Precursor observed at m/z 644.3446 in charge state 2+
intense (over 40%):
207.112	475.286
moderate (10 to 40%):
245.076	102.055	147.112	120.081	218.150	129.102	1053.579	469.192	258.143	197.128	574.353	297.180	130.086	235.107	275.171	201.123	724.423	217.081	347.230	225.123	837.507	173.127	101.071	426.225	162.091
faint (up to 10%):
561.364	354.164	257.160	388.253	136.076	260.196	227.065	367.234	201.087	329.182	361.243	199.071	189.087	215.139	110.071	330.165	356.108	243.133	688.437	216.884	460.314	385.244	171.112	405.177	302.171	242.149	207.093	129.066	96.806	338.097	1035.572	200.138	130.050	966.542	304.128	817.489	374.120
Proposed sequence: SFSELYTLSLK
Assignment confidence: secure
PTMs: none; Molecular formula: C60H94N12O19; Precursor error: -0.9 ppm; Intensity explained: 44%; Order taken from the database: S1-F2
Fragment matches:
102.055: imm. E
120.081: imm. F
129.102: y1-H2O
130.086: y1-NH3
136.076: imm. Y
147.112: y1
207.112: a2
235.107: b2
260.196: y2
302.171: int(TLS)
304.128: b3-H2O
330.165: int(SEL)
347.230: y3
460.314: y4
561.364: y5
724.423: y6
837.507: y7
966.542: y8
1035.572: y9-H2O
1053.579: y9

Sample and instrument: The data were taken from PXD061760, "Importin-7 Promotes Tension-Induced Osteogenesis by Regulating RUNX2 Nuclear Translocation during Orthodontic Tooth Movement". Biological source: Rattus norvegicus. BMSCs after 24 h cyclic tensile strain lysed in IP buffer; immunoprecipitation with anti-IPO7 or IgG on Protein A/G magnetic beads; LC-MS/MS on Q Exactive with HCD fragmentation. The sample: material: bone marrow mesenchymal stem cells (lysate); pull-down: IgG control; extract: immunoprecipitate. The protein sample was treated with trypsin for digestion. Instrument for these spectra: Q Exactive. Note that fragments of known charge are reported as if singly charged.